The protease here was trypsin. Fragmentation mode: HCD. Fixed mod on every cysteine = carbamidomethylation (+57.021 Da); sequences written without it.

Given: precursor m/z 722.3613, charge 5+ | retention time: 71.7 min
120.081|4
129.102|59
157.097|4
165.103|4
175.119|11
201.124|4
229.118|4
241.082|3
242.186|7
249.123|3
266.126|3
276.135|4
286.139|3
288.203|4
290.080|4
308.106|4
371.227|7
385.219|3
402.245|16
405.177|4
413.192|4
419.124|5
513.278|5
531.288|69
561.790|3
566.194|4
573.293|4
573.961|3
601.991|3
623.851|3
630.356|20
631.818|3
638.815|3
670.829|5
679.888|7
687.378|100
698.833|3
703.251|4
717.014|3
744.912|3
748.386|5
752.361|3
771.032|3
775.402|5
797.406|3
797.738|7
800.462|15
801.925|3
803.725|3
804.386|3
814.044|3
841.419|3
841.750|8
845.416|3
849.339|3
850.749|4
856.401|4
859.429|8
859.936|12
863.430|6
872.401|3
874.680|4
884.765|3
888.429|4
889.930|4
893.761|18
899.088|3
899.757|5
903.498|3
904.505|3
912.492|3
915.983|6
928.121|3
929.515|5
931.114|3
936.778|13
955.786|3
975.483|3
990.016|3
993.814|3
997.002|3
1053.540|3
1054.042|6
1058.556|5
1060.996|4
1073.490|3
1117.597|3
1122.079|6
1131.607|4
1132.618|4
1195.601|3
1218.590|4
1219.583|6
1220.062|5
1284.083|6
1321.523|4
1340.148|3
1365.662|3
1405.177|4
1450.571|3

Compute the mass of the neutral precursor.
M = (m/z − 1.00728) × 5 = 3606.770 Da.

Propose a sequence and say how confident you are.
IKEFQEKIDKVEDDIFQHFCEEIGVENIR - confident, 98%

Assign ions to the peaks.
175.119 → y1
288.203 → y2
402.245 → y3
531.288 → y4
630.356 → y5
687.378 → y6
800.462 → y7
929.515 → y8
1058.556 → y9
1218.590 → y10
1365.662 → y11
1060.996 → y17^2
242.186 → b2
371.227 → b3
775.402 → b6
903.498 → b7
1131.607 → b9
679.888 → b11^2
801.925 → b13^2
859.429 → b14^2
573.293 → b14^3
915.983 → b15^2
1053.540 → b17^2
1122.079 → b18^2
748.386 → b18^3
1195.601 → b19^2
797.406 → b19^3
850.749 → b20^3
1340.148 → b21^2
893.761 → b21^3
936.778 → b22^3
385.219 → y3-NH3
513.278 → y4-H2O
912.492 → y8-NH3
129.102 → GV-CO internal
157.097 → GV internal
201.124 → ID-CO internal
229.118 → ID internal
266.126 → QH internal
276.135 → FQ internal
286.139 → GVE internal
290.080 → CE internal
308.106 → FC internal
405.177 → EFQ internal
413.192 → FQH internal
419.124 → CEE internal
566.194 → FCEE internal
120.081 → immonium F
797.738 → b19^3 iso1
859.936 → b14^2 iso1
1054.042 → b17^2 iso1
1132.618 → b9 iso1
1219.583 → y10 iso1

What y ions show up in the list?
y1, y2, y3, y4, y5, y6, y7, y8, y9, y10, y11 and y17.

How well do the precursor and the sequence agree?
The theoretical m/z is 722.3606, which gives an error of +1.0 ppm.